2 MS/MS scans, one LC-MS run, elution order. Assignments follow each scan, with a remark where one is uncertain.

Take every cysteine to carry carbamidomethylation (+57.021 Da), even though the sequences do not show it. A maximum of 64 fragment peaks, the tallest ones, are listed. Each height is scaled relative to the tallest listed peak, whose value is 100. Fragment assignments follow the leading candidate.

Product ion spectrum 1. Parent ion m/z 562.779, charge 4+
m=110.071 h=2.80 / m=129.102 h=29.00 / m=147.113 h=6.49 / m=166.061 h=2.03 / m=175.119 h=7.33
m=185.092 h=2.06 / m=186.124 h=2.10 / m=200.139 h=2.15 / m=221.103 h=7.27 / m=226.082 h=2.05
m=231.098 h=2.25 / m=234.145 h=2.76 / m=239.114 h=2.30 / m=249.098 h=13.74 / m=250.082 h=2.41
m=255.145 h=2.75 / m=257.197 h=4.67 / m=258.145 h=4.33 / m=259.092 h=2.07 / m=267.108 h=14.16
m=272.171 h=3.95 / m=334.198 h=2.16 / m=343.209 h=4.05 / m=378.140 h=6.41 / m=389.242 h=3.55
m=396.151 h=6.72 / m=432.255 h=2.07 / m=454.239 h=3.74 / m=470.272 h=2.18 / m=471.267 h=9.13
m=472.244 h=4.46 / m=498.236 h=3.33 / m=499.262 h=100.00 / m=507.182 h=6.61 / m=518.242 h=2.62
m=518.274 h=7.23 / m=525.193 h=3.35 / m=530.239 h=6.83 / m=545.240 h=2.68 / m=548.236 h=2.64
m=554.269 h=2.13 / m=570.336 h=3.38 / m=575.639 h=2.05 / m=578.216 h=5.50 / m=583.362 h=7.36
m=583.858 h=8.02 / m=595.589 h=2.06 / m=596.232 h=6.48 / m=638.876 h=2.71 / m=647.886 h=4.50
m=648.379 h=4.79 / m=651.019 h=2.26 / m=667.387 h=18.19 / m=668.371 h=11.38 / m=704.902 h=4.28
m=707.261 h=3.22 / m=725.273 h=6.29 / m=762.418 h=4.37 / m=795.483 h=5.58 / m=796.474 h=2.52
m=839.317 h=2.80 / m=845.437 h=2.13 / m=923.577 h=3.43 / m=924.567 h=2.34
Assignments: 110.07 (immonium H), 175.12 (y1), 186.12 (GK internal), 231.10 (EE-CO internal), 239.11 (a2), 249.10 (b2-H2O), 255.15 (y2-NH3), 257.20 (KK internal), 259.09 (EE internal), 267.11 (b2), 272.17 (y2), 334.20 (y6(2+)), 343.21 (y3), 378.14 (b3-H2O), 389.24 (y11(3+)), 396.15 (b3), 432.26 (y12(3+)), 454.24 (y4-NH3), 470.27 (y13(3+)), 471.27 (y4), 507.18 (b4-H2O), 525.19 (b4), 570.34 (y5), 578.22 (b5-H2O), 583.36 (y11(2+)), 596.23 (b5), 638.88 (y12-H2O(2+)), 647.89 (y12(2+)), 667.39 (y6), 704.90 (y13(2+)), 707.26 (b6-H2O), 725.27 (b6), 762.42 (y14(2+)), 795.48 (y7), 923.58 (y8)
Assignment: EHEEAEN[Deamidated]NEGGKKKPVQAPR
Certainty: 50%
Alternatives: EHEEAENN[Deamidated]EGGKKKPVQAPR (50%)
Protein match: Solute carrier family 12 member 5 (SLC12A5, Q9H2X9) | Residues: 100-119 | Measured neutral mass: 2247.087 Da

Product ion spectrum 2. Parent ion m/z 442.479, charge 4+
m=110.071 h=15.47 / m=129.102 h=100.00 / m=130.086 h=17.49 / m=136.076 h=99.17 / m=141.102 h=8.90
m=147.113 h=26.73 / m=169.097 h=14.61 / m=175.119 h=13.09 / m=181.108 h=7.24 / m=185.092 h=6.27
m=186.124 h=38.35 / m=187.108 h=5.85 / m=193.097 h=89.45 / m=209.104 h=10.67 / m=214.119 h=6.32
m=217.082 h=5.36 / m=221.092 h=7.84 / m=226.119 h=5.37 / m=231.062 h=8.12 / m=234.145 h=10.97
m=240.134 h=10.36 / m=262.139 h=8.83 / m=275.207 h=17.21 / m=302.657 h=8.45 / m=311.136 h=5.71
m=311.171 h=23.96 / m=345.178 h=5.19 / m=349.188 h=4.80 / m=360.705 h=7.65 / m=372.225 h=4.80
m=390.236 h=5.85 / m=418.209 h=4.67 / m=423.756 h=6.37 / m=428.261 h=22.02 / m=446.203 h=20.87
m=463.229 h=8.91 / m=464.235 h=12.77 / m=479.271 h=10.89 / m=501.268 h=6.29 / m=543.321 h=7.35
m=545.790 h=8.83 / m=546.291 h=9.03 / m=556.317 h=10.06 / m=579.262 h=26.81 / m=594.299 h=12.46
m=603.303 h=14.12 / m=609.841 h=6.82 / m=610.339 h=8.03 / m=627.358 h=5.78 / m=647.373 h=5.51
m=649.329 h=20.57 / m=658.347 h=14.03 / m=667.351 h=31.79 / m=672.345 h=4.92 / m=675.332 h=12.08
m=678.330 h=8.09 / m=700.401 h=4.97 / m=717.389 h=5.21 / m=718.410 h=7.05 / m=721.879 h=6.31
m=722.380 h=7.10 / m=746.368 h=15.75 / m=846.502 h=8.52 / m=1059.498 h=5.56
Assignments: 129.10 (y1-H2O), 130.09 (y1-NH3), 136.08 (immonium Y), 147.11 (y1), 187.11 (y3-NH3(2+)), 193.10 (a2), 221.09 (b2), 275.21 (y2), 372.23 (y3-H2O), 390.24 (y3), 423.76 (y7(2+)), 501.27 (KEKD internal), 543.32 (y9-H2O(2+)), 609.84 (y10(2+)), 610.34 (y10(2+) iso1), 647.37 (y5), 658.35 (y11-H2O(2+)), 667.35 (y11(2+)), 846.50 (y7)
Assignment: GYNVN[Deamidated]DEKAKEKDKK
Certainty: 95%
Protein match: Brain acid soluble protein 1 (BASP1, P80723) | Residues: 11-25 | Measured neutral mass: 1765.887 Da | Order not fixed by the main ion series: G1-Y2, N3-V4, D6-K8, A9-K10, E11-K12

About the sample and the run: organism=Homo sapiens. The sample: clinical group: histologically normal; time: adult; material: frontal cortex; extract: basic reversed-phase peptide fractionation; method: basic reversed-phase fractionation, LTQ Orbitrap Elite; fraction: 02. Protease for the digest: trypsin. Fragmentation method: HCD.